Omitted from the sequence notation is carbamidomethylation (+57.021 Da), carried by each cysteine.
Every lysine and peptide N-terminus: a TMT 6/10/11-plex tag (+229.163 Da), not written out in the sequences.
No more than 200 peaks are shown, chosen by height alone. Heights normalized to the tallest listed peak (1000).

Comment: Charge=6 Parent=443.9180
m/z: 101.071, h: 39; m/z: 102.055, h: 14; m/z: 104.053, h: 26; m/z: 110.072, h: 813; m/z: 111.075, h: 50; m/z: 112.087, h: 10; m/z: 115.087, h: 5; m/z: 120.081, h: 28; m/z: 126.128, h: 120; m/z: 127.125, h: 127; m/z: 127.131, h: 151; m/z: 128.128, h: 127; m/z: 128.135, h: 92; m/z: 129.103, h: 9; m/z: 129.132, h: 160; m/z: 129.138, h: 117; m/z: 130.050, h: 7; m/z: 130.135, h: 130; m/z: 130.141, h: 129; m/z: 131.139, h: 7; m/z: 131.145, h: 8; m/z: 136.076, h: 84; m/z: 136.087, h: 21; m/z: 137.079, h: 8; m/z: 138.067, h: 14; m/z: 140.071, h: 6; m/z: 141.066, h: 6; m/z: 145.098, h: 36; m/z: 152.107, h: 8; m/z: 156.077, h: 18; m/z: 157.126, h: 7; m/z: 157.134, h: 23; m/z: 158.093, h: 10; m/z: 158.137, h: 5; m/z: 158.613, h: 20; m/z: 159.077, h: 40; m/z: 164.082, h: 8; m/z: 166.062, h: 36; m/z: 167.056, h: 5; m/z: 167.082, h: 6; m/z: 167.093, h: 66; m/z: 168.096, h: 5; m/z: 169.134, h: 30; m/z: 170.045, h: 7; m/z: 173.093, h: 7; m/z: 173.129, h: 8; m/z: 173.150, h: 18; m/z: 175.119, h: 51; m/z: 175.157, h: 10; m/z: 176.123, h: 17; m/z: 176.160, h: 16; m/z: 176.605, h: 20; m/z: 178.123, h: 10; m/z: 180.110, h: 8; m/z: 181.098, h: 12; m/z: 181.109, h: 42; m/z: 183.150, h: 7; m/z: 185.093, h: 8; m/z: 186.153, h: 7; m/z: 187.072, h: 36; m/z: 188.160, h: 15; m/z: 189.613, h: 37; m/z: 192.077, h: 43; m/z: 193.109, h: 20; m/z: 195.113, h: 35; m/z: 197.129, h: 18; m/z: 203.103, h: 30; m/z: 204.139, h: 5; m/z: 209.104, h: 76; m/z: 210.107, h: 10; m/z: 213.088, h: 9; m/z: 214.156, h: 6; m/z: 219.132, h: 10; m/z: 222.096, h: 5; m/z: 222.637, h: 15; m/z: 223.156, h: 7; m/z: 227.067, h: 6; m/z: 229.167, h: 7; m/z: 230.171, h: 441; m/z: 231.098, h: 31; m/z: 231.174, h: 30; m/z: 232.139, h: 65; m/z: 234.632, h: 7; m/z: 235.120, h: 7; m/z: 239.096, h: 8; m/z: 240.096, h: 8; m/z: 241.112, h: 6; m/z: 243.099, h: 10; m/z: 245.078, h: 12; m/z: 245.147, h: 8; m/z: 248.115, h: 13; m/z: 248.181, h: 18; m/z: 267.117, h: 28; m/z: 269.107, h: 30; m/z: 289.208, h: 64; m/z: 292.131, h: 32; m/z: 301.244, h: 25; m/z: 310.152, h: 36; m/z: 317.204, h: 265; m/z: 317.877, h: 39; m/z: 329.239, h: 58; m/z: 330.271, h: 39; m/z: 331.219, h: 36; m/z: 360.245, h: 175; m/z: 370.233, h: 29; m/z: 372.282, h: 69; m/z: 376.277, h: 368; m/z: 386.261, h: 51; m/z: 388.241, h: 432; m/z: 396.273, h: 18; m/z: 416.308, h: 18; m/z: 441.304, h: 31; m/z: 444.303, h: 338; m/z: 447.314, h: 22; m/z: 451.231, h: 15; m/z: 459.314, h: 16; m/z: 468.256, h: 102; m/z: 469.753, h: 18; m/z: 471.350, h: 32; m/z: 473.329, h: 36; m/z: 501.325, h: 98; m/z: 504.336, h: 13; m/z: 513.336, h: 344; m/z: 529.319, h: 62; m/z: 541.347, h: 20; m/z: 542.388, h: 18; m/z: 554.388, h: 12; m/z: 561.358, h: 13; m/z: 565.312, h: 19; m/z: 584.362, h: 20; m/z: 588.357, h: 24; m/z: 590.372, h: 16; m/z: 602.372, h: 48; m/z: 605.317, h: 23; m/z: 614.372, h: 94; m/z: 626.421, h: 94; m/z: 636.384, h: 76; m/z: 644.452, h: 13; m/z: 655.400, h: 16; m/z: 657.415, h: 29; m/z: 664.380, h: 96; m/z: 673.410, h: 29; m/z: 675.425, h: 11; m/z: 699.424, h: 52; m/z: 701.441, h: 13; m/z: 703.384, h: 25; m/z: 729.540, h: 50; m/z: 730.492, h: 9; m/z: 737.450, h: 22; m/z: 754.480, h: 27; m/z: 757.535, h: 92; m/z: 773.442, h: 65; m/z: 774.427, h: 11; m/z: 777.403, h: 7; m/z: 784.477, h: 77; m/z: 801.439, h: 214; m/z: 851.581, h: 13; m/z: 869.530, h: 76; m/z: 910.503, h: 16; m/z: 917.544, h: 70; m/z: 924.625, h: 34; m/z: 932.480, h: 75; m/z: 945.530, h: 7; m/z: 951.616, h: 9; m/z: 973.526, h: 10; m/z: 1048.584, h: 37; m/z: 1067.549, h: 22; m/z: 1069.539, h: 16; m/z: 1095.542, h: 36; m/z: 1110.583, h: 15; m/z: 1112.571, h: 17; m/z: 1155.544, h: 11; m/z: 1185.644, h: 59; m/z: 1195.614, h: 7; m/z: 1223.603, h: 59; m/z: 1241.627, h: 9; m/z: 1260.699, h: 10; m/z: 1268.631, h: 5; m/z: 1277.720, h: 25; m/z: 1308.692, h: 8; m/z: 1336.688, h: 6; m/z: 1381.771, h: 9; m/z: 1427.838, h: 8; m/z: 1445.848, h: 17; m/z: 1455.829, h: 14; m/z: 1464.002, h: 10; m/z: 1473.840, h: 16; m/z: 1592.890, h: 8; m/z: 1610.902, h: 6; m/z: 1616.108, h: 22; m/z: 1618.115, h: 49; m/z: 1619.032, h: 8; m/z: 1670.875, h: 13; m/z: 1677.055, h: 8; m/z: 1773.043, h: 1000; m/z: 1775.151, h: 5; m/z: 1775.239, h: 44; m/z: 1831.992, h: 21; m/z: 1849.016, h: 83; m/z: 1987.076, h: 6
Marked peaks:
376.28  y1+ +K
513.34  y2+ +H
626.42  y3+ +L
754.48  y4+ +Q
917.54  y5+ +Y
1048.58  y6+ +M
1185.64  y7+ +H
1381.77  y9+ +PV
1849.02  y13+
317.20  b1+ +S
388.24  b2+ +A
501.33  b3+ +L
602.37  b4+ +T
673.41  b5+ +A
1277.72  b10+
1473.84  b12+ +PV
1610.90  b13+ +H
737.45  y4-NH3+
1831.99  y13-NH3+
370.23  b2-H2O+
584.36  b4-H2O+
655.40  b5-H2O+
1260.70  b10-NH3+
1455.83  b12-H2O+
1592.89  b13-H2O+
289.21  a1+
360.25  a2+
473.33  a3+
1445.85  a12+
145.10  TA-CO internal
169.13  PV-CO internal
173.09  TA internal
181.11  AH-CO internal
185.09  DP-CO internal
197.13  PV internal
209.10  AH internal
213.09  DP internal
235.12  HP internal
241.11  HM-CO internal
269.11  HM internal
292.13  YQ internal
310.15  TAH internal
468.26  PVRD internal
565.31  PVRDP internal
664.38  PVRDPV internal
101.07  immonium Q
104.05  immonium M
110.07  immonium H
112.09  immonium R-NH3
136.08  immonium Y
230.17  cleaved tag
126.13  reporter ion
127.13  reporter ion
127.13  reporter ion
128.13  reporter ion
128.14  reporter ion
129.13  reporter ion
129.14  reporter ion
130.14  reporter ion
130.14  reporter ion
131.14  reporter ion
131.15  reporter ion
111.08  immonium H isotope
137.08  immonium Y isotope
210.11  AH internal isotope
231.17  cleaved tag isotope
Leading candidate: SALTAHPVRDPVHMYQLHK (confident, 99%)
Calculated monoisotopic mass: 2657.4630 Da | Precursor mass error: +0.5 ppm | Explained intensity: 56% | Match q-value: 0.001 | Source protein: Chondroitin sulfate synthase 2 (CHPF, Q8IZ52)

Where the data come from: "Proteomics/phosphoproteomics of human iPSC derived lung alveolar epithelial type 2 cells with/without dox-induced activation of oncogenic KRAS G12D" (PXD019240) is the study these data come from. The sample was taken from Homo sapiens. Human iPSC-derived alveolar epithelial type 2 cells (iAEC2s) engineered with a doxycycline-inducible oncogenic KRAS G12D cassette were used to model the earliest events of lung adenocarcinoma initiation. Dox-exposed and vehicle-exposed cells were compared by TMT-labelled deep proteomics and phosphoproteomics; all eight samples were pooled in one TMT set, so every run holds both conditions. Peptides were generated by digestion with trypsin. Run on Q Exactive HF-X. Multiply charged fragments may be listed at their singly charged m/z, since the data were charge-deconvoluted.